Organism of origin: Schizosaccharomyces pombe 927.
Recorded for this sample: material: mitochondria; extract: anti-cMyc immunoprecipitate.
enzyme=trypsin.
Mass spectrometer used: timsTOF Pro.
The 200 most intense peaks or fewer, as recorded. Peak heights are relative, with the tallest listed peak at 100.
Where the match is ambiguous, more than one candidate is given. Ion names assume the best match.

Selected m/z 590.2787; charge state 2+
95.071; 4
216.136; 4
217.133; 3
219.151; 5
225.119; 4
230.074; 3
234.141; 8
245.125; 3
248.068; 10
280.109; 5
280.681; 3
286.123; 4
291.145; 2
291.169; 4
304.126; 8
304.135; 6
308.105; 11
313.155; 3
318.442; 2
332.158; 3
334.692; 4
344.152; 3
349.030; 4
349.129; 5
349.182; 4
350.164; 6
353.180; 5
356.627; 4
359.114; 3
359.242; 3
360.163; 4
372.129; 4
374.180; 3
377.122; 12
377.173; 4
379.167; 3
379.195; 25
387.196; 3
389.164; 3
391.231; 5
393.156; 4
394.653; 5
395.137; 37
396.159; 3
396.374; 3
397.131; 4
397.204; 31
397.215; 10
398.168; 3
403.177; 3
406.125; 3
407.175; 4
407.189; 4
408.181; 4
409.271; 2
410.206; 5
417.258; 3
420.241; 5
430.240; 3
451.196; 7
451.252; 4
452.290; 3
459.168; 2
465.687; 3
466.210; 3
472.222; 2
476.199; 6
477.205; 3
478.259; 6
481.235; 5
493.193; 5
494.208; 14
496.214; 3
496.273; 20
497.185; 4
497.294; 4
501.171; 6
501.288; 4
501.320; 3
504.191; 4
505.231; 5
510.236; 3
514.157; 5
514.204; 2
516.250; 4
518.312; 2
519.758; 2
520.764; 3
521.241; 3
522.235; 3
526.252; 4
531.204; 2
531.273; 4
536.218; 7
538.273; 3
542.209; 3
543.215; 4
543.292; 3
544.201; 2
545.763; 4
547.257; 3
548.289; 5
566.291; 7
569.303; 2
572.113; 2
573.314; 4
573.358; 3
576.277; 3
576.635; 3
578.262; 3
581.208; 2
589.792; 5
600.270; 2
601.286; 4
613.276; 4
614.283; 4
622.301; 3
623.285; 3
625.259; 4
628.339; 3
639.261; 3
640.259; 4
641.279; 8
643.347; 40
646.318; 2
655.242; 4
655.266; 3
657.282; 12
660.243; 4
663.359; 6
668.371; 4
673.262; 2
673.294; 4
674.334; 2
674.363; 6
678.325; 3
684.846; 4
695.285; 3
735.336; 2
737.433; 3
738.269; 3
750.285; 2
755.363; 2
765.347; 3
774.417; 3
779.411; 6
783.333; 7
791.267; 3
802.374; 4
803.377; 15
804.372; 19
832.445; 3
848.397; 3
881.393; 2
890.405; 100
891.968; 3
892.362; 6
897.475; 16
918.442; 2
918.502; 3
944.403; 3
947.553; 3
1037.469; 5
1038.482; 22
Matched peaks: y2-H2O 216.136, y2 234.141, a4 349.182, internal FSC[+57.0215]-H2O 377.122, b4 377.173, y3-H2O 379.195, internal FSC[+57.0215] 395.137, y3 397.204, internal C[+57.0215]FV 407.175, internal FVY 410.206, y4-H2O 478.259, internal SC[+57.0215]FV 494.208, y4 496.273, y8-H2O^2 510.236, y9-H2O^2 545.763, y5 643.347, b7-H2O 765.347, b7 783.333, y6 803.377, y7 890.405, y8 1037.469
Proposed peptides:
  AAFSC[+57.0215]FVYSK (99%)
Modified residues: carbamidomethylation on C5
Calculated mass: 1178.5430 Da
Error: -0.2 ppm
Bonds covered: 7 of 9
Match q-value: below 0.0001
Organism: Schizosaccharomyces pombe
Measured neutral mass: 1178.543 Da
Residues the ladder does not order: S9-K10